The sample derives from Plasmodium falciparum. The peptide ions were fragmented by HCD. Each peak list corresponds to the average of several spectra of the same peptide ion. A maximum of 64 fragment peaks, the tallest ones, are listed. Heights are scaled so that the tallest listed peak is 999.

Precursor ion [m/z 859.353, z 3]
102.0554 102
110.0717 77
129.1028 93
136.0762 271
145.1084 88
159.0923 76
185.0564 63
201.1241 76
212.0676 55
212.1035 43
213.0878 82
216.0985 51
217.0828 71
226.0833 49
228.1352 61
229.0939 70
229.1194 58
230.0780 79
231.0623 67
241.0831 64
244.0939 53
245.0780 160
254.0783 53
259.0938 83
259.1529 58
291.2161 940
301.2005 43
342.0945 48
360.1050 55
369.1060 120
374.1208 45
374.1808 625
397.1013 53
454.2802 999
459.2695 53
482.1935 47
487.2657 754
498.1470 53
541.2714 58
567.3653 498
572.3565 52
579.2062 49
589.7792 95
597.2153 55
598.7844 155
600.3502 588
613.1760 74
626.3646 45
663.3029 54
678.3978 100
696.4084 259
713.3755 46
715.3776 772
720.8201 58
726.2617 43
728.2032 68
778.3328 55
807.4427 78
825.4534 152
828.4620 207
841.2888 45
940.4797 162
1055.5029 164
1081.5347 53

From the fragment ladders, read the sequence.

Precursor m/z 859.353 at 3+ works out to 2575.037 Da neutral mass.

y series, read from the C-terminus, beginning at water plus a proton (19.018):
y1 291.2161: +272.1983 = K(+144.10)
y2 454.2802: +163.0641 = Y
y3 567.3653: +113.0851 = L/I
y4 696.4084: +129.0431 = E
y5 825.4534: +129.0450 = E
y6 940.4797: +115.0263 = D
y7 1055.5029: +115.0232 = D
Spacing between the final y ion and MH+: 1520.54 = a gap (residues unknown)

Starting from a proton (1.007), the b series reads from the N-terminus:
b1 259.1529: +258.1456 = N with the terminal +144.10
b2 374.1808: +115.0279 = D
b3 487.2657: +113.0849 = L/I
b4 600.3502: +113.0845 = L/I
b5 715.3776: +115.0274 = D
b6 828.4620: +113.0844 = L/I

b 828.4620 plus y 1055.5029 differs from the neutral mass plus two protons by 693.09 = a gap (residues unknown)

Reading, N- to C-terminus: (+144.10)-NDLLDL[693.09]DDEELYK(+144.10) (unresolved stretches are given as masses). Read L as L or I.

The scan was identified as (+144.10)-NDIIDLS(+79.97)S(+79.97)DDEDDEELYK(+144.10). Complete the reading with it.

- S(+79.97)S(+79.97)DDE: calculated 693.093, observed 693.09
The peptide's calculated mass is 2575.038 Da.

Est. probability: 99%
What each peak is: 102.0554 (imm. E); 136.0762 (imm. Y); 145.1084 (tag ion); 201.1241 (internal DI-CO); 217.0828 (internal DE-CO); 229.1194 (internal DI); 231.0623 (internal DD); 241.0831 (internal EE-H2O); 245.0780 (internal DE); 259.0938 (internal EE); 259.1529 (b1); 291.2161 (y1); 342.0945 (internal DDE-H2O); 360.1050 (internal DDE); 374.1208 (internal DEE); 374.1808 (b2); 454.2802 (y2); 459.2695 (a3); 487.2657 (b3); 567.3653 (y3); 572.3565 (a4); 600.3502 (b4); 678.3978 (y4-H2O); 696.4084 (y4); 715.3776 (b5); 807.4427 (y5-H2O); 825.4534 (y5); 828.4620 (b6); 940.4797 (y6); 1055.5029 (y7)